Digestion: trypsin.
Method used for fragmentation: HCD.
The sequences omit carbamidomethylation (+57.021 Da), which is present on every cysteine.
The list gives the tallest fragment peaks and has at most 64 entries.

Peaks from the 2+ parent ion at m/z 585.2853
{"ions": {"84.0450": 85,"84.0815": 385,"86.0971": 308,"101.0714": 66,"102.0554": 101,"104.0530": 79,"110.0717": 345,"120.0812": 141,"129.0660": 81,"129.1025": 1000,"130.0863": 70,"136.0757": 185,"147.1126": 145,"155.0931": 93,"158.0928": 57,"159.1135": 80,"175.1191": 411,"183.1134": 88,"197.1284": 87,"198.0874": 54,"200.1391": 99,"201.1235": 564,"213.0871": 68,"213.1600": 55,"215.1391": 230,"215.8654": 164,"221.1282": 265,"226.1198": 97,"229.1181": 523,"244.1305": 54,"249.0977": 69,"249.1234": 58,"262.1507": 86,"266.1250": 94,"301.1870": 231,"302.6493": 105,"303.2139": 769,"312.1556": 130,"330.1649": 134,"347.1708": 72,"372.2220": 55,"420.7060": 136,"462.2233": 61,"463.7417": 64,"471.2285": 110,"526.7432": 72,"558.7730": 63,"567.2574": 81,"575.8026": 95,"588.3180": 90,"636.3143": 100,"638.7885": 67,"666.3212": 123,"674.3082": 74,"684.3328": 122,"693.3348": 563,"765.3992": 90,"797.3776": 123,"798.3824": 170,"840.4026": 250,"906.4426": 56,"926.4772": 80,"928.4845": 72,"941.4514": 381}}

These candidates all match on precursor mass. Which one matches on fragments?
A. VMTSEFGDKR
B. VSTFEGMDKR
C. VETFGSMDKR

Candidate C, VETFGSMDKR.

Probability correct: 99%
Interpreted peaks:
  303.2139 y2
  201.1235 a2
  693.3348 y6
  229.1181 b2
  175.1191 y1
  84.0815 K-NH3 immonium
  941.4514 y8
  221.1282 int(TF-CO)
  840.4026 y7
  120.0812 F immonium
  420.7060 y7++
  330.1649 b3
  312.1556 b3-H2O
  471.2285 y8++
  102.0554 E immonium
  636.3143 y5
  84.0450 E-H2O immonium
  104.0530 M immonium
  347.1708 y6++
  526.7432 y9-H2O++
  462.2233 y8-H2O++
  249.1234 int(TF)
  158.0928 y1-NH3
  244.1305 int(DK)